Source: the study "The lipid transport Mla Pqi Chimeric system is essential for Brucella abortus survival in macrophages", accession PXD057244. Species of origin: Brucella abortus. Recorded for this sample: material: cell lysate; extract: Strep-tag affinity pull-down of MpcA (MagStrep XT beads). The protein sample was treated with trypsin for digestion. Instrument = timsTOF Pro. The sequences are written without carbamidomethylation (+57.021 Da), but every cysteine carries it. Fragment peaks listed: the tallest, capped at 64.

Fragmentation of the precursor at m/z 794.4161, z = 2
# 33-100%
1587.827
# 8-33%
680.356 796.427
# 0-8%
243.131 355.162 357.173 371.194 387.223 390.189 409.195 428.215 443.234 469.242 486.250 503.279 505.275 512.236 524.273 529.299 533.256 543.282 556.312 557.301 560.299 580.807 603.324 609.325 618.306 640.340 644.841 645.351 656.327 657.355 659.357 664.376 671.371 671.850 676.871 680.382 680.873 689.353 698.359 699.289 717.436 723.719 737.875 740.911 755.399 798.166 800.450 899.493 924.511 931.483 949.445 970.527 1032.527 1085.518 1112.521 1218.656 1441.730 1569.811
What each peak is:
b4 371.194
b5 428.215
y4-NH3 486.250
y4 503.279
b11++ 543.282
b6 556.312
y10++ 580.807
y11++ 609.325
y5 618.306
b7-NH3 640.340
y12++ 644.841
b7 657.355
y13-NH3++ 671.850
y13++ 680.356
y6 689.353
y14++ 737.875
b9 899.493
y8 931.483
b10 970.527
y9 1032.527
b14 1441.730
prec 1587.827
Shortlist:
- LDAAGKTELADINEK (99%)
Chemical formula: C67H114N18O26 | Mass error: +1.6 ppm | Explained intensity: 70% | Backbone bonds with an ion: 11 of 14 | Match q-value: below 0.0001 | From protein: Dcp, peptidyl-dipeptidase Dcp (dcp, Q578Z9) | Organism: Brucella abortus | Neutral mass: 1586.818 Da | Residues whose order the peaks leave open: E8-L9, I12-E14